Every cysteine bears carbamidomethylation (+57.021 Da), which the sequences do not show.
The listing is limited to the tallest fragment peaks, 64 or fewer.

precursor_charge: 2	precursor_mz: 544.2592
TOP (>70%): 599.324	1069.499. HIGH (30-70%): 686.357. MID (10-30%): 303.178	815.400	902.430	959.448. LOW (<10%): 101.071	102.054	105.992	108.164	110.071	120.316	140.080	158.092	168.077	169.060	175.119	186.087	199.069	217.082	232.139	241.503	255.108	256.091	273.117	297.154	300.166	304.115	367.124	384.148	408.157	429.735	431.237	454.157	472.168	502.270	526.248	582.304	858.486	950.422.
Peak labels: 175.12 (y1); 232.14 (y2); 303.18 (y3); 431.24 (y4); 502.27 (y5); 599.32 (y6); 300.17 (y6 2+); 686.36 (y7); 815.40 (y8); 902.43 (y9); 959.45 (y10); 186.09 (b2); 273.12 (b3); 582.30 (y6-NH3); 168.08 (b2-H2O); 169.06 (b2-NH3); 255.11 (b3-H2O); 256.09 (b3-NH3); 384.15 (b4-H2O); 472.17 (b5-NH3); 101.07 (a1); 158.09 (a2); 199.07 (internal-SE-H2O); 217.08 (internal-SE); 297.15 (internal-PAQ); 304.12 (internal-SES); 102.05 (imm. E)
Ranking:
1. QGSESPAQAGR - 99%
Calculated mass: 1086.5054 Da
Precursor error: -1.4 ppm
Matched intensity: 68%
Cleavages seen: 10 of 10
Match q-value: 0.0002
Observed mass: 1086.504 Da
Order taken from the database: none

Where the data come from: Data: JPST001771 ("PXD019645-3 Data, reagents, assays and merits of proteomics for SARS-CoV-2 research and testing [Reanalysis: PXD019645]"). The sample: material: cells. Protease: trypsin. Instrument = Orbitrap Fusion Lumos.